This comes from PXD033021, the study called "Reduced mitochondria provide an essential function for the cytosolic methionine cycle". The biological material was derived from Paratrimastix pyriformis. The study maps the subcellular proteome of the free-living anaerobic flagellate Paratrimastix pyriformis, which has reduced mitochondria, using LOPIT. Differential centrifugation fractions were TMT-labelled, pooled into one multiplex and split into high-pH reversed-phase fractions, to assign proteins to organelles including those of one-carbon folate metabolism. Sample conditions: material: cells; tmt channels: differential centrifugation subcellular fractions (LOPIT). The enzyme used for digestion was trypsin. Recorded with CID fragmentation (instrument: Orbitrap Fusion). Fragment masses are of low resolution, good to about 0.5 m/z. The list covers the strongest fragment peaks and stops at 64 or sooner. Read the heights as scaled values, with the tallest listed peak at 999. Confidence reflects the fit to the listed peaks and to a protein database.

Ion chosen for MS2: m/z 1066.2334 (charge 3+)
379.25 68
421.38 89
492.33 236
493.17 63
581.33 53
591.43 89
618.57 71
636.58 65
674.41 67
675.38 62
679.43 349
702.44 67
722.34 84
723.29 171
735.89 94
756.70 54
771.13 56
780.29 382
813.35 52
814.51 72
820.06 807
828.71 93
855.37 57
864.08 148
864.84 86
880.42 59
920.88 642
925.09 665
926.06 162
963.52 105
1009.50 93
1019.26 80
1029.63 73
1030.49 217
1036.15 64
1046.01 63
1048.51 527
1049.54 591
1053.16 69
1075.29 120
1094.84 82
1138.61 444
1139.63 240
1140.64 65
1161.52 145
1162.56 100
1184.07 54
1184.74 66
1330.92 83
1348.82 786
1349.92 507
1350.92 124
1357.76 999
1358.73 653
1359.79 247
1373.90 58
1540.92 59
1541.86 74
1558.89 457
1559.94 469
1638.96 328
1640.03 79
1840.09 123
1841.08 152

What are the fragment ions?
y9+ 1048.51, y10+ 1161.52, y10++ 581.33, y12+ 1357.76, y12++ 679.43, y13++ 735.89, y14+ 1541.86, y15+ 1638.96, y15++ 820.06, y17++ 925.09, y20++ 1094.84, b3+ 591.43, b4+ 722.34, b6+ 880.42, b7+ 1009.50, b8+ 1138.61, b10+ 1348.82, b12+ 1558.89, b13++ 828.71, b14++ 864.08, b15+ 1840.09, b15++ 920.88, b18++ 1075.29, b12-H2O+ 1540.92, y9-H2O+ or y19++ 1030.49, b8+ isotope 1139.63, y10+ isotope 1162.56, b10+ isotope 1349.92, y12+ isotope 1358.73, b12+ isotope 1559.94, y15+ isotope 1640.03, b15+ isotope 1841.08

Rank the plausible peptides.
(+229.16)-VVYMSAEEPLPLPALPVLPDEAC(+57.02)VTTR [99%]

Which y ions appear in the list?
y9, y10, y12, y13, y14, y15, y17 and y20.

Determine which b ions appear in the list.
b3, b4, b6, b7, b8, b10, b12, b13, b14, b15 and b18.